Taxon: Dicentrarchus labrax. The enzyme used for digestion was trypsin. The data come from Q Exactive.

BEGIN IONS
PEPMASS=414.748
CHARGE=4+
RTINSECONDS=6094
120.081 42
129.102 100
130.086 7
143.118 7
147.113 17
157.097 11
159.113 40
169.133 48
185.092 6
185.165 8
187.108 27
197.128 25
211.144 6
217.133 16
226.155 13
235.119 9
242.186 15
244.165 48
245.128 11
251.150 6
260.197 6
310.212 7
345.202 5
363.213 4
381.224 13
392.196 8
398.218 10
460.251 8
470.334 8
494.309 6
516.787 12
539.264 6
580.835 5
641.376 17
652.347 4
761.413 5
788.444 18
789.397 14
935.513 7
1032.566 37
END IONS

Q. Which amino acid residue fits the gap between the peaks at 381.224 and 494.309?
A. The interval measures 113.085 and matches leucine or isoleucine (L/I), residue mass 113.084.

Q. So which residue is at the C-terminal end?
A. Lysine, written K.

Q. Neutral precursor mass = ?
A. Using (m/z − 1.00728) × 4, the mass is 1654.963 Da.

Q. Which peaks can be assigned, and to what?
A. y(1) at 147.113 | y(2) at 244.165 | y(3) at 381.224 | y(4) at 494.309 | y(5) at 641.376 | y(6) at 788.444 | y(7) at 935.513 | y(8) at 1032.566 | y(8)(2+) at 516.787 | y(9)(2+) at 580.835 | b(2) at 187.108 | y(1)-H2O at 129.102 | y(1)-NH3 at 130.086 | y(2)-H2O at 226.155 | y(3)-H2O at 363.213 | a(2) at 159.113 | int. SP-CO at 157.097 | int. PV-CO at 169.133 | int. SP at 185.092 | int. PV at 197.128 | int. PF-CO at 217.133 | int. HP at 235.119 | int. LK at 242.186 | int. PF at 245.128 | int. LH at 251.150 | int. PVL at 310.212 | int. PFF at 392.196 | int. FLH at 398.218 | int. PFFF at 539.264 | int. PFFFL at 652.347 | Imm-F at 120.081

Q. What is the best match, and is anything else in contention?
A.
* VSPVLKPFFFLHPK [0.99]

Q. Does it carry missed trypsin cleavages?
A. None.

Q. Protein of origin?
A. Uncharacterized protein (lratb.1, A0A8P4G4U9), residues 473 to 486.

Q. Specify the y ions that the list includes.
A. y1, y2, y3, y4, y5, y6, y7, y8 and y9.

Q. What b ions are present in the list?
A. b2.